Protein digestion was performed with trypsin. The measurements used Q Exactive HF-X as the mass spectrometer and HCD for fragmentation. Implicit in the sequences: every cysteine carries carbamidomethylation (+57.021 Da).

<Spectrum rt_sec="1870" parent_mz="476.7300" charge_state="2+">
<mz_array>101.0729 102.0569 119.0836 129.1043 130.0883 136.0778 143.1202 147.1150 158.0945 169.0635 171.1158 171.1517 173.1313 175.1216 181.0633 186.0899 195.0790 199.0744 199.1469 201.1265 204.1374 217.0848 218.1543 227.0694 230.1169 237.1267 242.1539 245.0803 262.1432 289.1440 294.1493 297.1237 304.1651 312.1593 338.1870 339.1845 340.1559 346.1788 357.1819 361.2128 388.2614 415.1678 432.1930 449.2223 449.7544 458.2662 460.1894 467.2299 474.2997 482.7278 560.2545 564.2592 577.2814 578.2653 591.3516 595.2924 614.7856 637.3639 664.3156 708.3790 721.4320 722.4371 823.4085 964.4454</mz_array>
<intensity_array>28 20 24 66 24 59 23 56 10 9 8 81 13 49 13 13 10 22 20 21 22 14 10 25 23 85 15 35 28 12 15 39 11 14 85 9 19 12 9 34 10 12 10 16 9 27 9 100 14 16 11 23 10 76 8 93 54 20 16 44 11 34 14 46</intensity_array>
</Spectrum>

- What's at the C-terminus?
  R (arginine).

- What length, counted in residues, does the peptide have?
  7 residues long.

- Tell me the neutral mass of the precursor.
  951.445 Da; that is (m/z − 1.00728) times 2.

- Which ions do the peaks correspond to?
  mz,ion
467.2299,y3
595.2924,y4
338.1870,y2
578.2653,y4-17
136.0778,immonium Y
175.1216,y1
708.3790,y5
245.0803,b2
101.0729,immonium Q
227.0694,b2-18
102.0569,a1
340.1559,b3-18
449.2223,y3-18
217.0848,a2
823.4085,y6
289.1440,y4-18(2+)
346.1788,y5-17(2+)
158.0945,y1-17
577.2814,y4-18
357.1819,DLQ internal

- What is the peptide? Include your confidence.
  #1 EDLQEYR: firm, 99%

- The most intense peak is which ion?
  m/z 467.2299 represents y3, namely the last 3 residues (EYR), charge 1+.

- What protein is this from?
  ATP-dependent helicase (CNY62_12670, A0A291C135, Brochothrix thermosphacta), residues 698 to 704; it is shared, with other genes numbering 1.

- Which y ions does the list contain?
  y1, y2, y3, y4, y5 and y6.